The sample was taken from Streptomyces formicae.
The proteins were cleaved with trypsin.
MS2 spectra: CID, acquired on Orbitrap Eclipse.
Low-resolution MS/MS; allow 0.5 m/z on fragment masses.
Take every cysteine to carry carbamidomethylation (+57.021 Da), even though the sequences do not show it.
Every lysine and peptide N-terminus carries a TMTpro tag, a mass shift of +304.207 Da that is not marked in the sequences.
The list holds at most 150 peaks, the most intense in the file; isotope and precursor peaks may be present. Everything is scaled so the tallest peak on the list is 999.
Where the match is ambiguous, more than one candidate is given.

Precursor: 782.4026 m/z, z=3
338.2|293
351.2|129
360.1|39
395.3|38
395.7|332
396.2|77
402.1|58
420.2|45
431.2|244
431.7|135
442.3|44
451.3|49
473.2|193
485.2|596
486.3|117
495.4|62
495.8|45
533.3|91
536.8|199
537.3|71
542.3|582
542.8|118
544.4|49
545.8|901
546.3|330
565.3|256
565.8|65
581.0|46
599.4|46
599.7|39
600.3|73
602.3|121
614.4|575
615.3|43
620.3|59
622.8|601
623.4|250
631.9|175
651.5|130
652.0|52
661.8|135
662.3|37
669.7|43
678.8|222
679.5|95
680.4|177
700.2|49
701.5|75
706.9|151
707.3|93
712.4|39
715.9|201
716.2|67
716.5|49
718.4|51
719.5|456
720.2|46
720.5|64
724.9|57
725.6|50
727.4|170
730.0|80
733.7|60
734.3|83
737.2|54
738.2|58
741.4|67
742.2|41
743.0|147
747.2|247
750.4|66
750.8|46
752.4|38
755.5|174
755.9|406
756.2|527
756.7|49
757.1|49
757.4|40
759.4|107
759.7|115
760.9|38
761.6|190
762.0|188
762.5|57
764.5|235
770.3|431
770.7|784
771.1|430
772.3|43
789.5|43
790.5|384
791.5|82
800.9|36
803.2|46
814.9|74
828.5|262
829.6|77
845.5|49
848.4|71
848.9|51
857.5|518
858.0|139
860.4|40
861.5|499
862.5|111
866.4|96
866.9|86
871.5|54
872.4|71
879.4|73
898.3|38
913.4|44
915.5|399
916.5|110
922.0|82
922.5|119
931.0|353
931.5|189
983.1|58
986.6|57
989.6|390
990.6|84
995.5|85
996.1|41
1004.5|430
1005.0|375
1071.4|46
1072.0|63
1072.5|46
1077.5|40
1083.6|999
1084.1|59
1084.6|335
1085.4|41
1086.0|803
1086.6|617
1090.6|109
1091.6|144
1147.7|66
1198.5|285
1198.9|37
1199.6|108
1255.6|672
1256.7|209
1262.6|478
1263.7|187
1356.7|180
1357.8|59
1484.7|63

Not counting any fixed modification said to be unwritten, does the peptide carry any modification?
None.

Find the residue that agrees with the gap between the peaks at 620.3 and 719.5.
The step is 99.2; valine (V) has residue mass 99.1 and matches it.

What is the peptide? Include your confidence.
DLSVAAQTGDPASTLEFYR - almost certain, 99%

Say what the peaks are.
338.2	y2
485.2	y3
614.4	y4
727.4	y5
828.5	y6
915.5	y7
986.6	y8
1083.6	y9
542.3	y9++
1198.5	y10
1255.6	y11
1356.7	y12
678.8	y12++
1484.7	y13
743.0	y13++
420.2	b1
533.3	b2
620.3	b3
719.5	b4
790.5	b5
861.5	b6
989.6	b7
1090.6	b8
1147.7	b9
1262.6	b10
631.9	b10++
680.4	b11++
715.9	b12++
759.7	b13++
866.4	b15++
931.0	b16++
1004.5	b17++
1086.0	b18++
602.3	b3-H2O
565.3	b9-H2O++
622.8	b10-H2O++
706.9	b12-H2O++
857.5	b15-H2O++
922.0	b16-H2O++
995.5	b17-H2O++
486.3	y3 isotope
615.3	y4 isotope
791.5	b5 isotope
829.6	y6 isotope
862.5	b6 isotope
916.5	y7 isotope
990.6	b7 isotope
1256.7	y11 isotope
1263.7	b10 isotope
1357.8	y12 isotope

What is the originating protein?
Alpha-glucosidase (KY5_2226, A0A291Q728), residues 444 to 462.

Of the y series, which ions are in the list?
y2, y3, y4, y5, y6, y7, y8, y9, y10, y11, y12 and y13.